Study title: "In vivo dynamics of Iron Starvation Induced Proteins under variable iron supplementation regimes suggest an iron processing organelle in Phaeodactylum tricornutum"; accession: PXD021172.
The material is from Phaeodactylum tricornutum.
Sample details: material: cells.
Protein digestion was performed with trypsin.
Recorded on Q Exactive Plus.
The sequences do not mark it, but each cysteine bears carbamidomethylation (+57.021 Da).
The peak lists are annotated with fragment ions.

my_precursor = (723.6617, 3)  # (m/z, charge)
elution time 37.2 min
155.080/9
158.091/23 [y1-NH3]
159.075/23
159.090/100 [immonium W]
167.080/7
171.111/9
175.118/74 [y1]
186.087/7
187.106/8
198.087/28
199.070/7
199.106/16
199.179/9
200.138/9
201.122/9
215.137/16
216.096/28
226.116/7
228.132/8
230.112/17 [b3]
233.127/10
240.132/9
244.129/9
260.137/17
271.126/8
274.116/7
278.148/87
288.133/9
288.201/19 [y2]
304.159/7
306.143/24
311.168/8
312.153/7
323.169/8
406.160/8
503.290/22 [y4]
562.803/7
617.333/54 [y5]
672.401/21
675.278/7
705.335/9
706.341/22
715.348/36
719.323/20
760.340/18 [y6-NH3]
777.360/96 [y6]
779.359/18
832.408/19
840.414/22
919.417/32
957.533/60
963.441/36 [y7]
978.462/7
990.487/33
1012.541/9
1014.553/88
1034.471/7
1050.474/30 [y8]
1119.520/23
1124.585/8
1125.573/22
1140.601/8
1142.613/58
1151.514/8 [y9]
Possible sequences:
* AGTWEEKDTTSWCNSQLR, probability 99%
Modifications: only the fixed ones
Molecular formula: C91H137N27O33S
Calculated mass: 2167.9593 Da
Share of listed intensity explained: 34%
Cleavages seen: 9 of 17
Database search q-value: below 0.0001
Species: Phaeodactylum tricornutum